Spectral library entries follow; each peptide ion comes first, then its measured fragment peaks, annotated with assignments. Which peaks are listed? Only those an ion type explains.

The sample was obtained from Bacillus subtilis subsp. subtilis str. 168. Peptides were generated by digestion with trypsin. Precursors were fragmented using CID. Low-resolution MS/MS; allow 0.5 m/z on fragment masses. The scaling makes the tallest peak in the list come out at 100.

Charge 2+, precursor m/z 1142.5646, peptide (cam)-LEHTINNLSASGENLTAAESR
462.21 14 y_4+
633.31 21 b_5-H2O+
634.30 37 y_6+
651.46 13 b_5+
747.51 14 y_7+ or b_6-H2O+
765.49 19 b_6+
861.48 41 y_8+
879.53 22 b_7+
975.67 16 b_8-NH3+
992.80 100 b_8+ or y_19++
1047.59 44 y_10+
1048.53 16 y_10+ 13C
1057.94 14 y_20++
1061.69 20 b_9-H2O+
1079.56 15 b_9+
1116.67 22 y_11-H2O+
1133.87 22 parent-H2O++
1134.64 32 y_11+
1205.69 43 y_12+
1206.71 30 y_12+ 13C
1219.77 16 b_11-H2O+
1292.72 92 y_13+
1293.78 45 y_13+ 13C
1405.77 36 y_14+
1423.80 14 b_13+
1519.83 32 y_15+
1520.88 24 y_15+ 13C
1633.91 87 y_16+
1634.85 45 y_16+ 13C
1650.85 15 b_15+
1746.91 36 y_17+
1847.89 29 y_18+
Estimated probability: 0.85